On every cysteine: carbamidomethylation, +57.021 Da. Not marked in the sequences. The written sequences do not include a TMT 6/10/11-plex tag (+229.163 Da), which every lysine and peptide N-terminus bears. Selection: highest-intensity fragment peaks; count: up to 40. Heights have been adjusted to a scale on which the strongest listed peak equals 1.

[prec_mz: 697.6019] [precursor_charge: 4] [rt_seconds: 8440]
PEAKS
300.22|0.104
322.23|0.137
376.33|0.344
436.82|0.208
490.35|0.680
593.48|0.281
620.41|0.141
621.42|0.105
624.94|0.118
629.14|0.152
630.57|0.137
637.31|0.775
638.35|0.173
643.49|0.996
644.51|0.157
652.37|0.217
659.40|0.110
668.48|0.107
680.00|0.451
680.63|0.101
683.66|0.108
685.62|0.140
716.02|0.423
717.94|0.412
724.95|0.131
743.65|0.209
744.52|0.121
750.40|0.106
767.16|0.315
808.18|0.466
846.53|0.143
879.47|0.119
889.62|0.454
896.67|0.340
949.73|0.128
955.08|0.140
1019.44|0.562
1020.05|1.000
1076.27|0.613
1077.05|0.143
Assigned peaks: 376.33 [y1 +K]; 490.35 [y2 +N]; 637.31 [y3 +F]; 750.40 [y4 +L]; 879.47 [y5 +E]; 652.37 [b4]; 436.82 [b6^2 +YG]; 629.14 [b10^2]; 808.18 [b13^2 +MVQ]; 889.62 [b14^2 +Y]; 955.08 [b15^2 +M]; 1019.44 [b16^2 +E]; 1076.27 [b17^2 +L]; 949.73 [y14-18^2]; 685.62 [b11-18^2]; 638.35 [y3+i]
Proposed peptide: HDAVYGPADTMVQYMELFNK, 99%
Mods: only the fixed ones | Molecular formula: C120[13C]8H193N27[15N]2O36S2 | Calculated monoisotopic mass: 2786.3814 Da | Precursor mass error: -1.0 ppm | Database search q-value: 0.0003 | Neutral mass: 2786.378 Da | Stretches of unproven order: H1-V4, Y5-G6, P7-T10, M11-Q13

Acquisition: Taxon: Homo sapiens. Proteins were proteolysed with trypsin. The fragmentation method was CID, and the measurements were made on Orbitrap Fusion Lumos. Fragment m/z values are accurate only to about 0.5.